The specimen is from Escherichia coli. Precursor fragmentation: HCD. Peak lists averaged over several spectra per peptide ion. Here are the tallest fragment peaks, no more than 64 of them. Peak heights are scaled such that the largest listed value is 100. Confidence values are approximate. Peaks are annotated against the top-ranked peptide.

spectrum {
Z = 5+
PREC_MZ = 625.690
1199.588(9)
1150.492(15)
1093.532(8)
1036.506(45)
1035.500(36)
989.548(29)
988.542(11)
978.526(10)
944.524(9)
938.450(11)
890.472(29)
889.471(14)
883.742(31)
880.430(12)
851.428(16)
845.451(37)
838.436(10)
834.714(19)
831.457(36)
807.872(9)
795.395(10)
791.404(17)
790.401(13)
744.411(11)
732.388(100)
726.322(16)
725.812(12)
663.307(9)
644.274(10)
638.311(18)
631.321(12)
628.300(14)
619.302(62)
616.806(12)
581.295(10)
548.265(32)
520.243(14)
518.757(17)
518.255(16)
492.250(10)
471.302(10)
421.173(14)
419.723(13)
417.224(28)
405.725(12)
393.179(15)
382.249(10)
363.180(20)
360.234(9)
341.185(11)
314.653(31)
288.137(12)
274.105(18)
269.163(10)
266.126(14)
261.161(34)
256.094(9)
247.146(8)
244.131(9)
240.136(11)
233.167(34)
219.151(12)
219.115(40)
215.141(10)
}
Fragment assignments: 219.115 b2 | 581.295 y5 | 644.274 y11^2 | 725.812 y12^2 | 726.322 y12^2 M+1 | 834.714 y21^3 | 883.742 y22^3 | 1150.492 y10
Call: FAASVFTNLSRDHLDYHGDMEHYEAAK (probable, 90%)
Molecular formula: C138H198N38O44S
Explained intensity: 13%
Bond coverage: 7 of 26
Source protein: UDP-N-acetylmuramoyl-L-alanyl-D-glutamate--2,6-diaminopimelate ligase (murE, P22188)
Position in protein: 199-225
Organism: Escherichia coli
Order not fixed by the main ion series: F1-A2, A3-V5, T7-D15, G18-H22, Y23-K27